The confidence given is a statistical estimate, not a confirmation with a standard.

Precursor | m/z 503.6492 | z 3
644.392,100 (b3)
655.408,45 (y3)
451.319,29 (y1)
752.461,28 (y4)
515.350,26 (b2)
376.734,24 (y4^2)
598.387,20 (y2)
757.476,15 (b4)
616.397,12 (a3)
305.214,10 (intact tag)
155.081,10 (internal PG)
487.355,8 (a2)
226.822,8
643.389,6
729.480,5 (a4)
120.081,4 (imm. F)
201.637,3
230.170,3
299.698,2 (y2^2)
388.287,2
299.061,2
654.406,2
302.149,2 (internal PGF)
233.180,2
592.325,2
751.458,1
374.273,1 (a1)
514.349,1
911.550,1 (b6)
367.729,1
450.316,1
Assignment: [TMTpro]-PIEIPGFK[TMTpro] (confidence 99%)
Elemental formula: C60[13C]14H119N11[15N]4O17
Calculated monoisotopic mass: 1507.9259 Da
Precursor error: -0.1 ppm
Explained intensity: 91%
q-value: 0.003
Source protein: Dihydrolipoyl dehydrogenase (pdhD, Q6MPR7)
Protein positions: 147-154
Residues whose order the peaks leave open: P1-I2

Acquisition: The peptides come from proteins digested with trypsin. Measured on Orbitrap Fusion Lumos.